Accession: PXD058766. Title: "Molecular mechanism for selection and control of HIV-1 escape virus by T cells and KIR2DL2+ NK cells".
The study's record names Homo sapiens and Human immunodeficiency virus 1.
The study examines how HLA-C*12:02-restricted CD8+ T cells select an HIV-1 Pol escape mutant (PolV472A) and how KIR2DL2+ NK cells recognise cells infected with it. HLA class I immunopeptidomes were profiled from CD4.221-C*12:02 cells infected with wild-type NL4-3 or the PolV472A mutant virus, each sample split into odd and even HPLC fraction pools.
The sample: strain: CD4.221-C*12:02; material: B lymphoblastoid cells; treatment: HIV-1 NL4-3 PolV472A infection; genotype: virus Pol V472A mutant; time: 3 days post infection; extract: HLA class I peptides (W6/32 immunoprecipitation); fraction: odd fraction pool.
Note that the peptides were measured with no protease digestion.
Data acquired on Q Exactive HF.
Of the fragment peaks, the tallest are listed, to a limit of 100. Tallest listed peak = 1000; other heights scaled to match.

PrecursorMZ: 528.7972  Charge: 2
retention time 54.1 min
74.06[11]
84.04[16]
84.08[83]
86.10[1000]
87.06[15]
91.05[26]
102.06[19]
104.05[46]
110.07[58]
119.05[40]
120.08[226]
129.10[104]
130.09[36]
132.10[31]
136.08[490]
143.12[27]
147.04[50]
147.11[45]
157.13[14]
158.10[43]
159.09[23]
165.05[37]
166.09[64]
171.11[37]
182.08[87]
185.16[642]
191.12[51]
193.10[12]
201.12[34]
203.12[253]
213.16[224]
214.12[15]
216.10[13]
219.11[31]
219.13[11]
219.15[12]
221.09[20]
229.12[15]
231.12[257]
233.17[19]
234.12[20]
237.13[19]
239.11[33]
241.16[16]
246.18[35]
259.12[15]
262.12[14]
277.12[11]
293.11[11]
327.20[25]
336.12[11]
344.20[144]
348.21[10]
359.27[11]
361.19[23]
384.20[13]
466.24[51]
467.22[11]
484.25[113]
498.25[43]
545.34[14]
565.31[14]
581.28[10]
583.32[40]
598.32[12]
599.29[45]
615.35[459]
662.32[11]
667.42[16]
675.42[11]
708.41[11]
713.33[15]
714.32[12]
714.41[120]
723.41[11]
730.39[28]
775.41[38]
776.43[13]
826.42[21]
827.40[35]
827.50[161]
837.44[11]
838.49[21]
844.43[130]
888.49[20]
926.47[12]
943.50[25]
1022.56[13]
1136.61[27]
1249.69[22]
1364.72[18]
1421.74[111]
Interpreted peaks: 132.10 (y(1)), 484.25 (y(4)), 583.32 (y(5)), 730.39 (y(6)), 844.43 (y(7)), 943.50 (y(8)), 213.16 (b(2)), 327.20 (b(3)), 229.12 (y(2)-NH3), 466.24 (y(4)-H2O), 467.22 (y(4)-NH3), 565.31 (y(5)-H2O), 826.42 (y(7)-H2O), 827.40 (y(7)-NH3), 926.47 (y(8)-NH3), 185.16 (a(2)), 214.12 (int VN), 216.10 (int TN), 234.12 (int NF-CO), 237.13 (int VH), 239.11 (int HT), 262.12 (int NF), 361.19 (int VNF), 384.20 (int FVH), 498.25 (int NFVH), 74.06 (imm. T), 86.10 (imm. L/I), 87.06 (imm. N), 110.07 (imm. H), 120.08 (imm. F)
Assignment: IVNFVHTNL
Probability: 0.99
Mods: none
Chemical formula: C49H77N13O13
Error: +3.3 ppm
Matched intensity: 46%
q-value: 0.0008
Source protein: Large ribosomal subunit protein uL4 (RPL4, P36578)
Organism: Homo sapiens
Observed mass: 1055.580 Da
Order taken from the database: H6-N8
Apparently also in the isolation window: MVIVPTREL, charge 2, m/z 529.31; its peaks: 231.12 (b(2)), 344.20 (b(3)), 615.35 (y(5)), 714.41 (y(6)), 827.50 (y(7))